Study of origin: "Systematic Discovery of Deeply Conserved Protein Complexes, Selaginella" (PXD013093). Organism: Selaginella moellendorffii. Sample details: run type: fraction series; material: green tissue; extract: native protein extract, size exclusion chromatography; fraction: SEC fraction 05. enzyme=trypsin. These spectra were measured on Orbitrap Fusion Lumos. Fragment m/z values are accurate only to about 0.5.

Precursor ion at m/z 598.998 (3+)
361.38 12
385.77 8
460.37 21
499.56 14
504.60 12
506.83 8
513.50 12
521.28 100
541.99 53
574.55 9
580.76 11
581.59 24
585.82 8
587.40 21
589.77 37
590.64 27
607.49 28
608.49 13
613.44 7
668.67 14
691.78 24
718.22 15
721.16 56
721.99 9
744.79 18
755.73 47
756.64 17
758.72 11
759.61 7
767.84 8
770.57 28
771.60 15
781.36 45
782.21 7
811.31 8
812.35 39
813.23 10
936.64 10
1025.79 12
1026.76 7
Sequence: TAIQAKPESVYFVVSR
Probability correct: 99%
Competing matches: none in contention
Monoisotopic mass: 1793.9676 Da | Bonds covered: 10 of 15 | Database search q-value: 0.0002 | Protein: Rubredoxin-like domain-containing protein (SELMODRAFT_103058, D8RW90) | Location: 74-89 | Organism: Selaginella moellendorffii | Neutral mass: 1793.972 Da | Stretches of unproven order: T1-A2, A5-K6, P7-V10
Ion assignments:
- 361.38: y3
- 460.37: y4
- 504.60: b10-H2O^2
- 513.50: b10^2
- 541.99: y14^3
- 585.82: b11-H2O^2
- 607.49: y5
- 608.49: y5 iso1
- 613.44: b6
- 668.67: b12^2
- 691.78: y12^2
- 718.22: b13^2
- 755.73: y13^2
- 758.72: b14-H2O^2
- 767.84: b14^2
- 770.57: y6
- 771.60: y6 iso1
- 811.31: b15^2
- 812.35: y14^2
- 1025.79: b10
- 1026.76: b10 iso1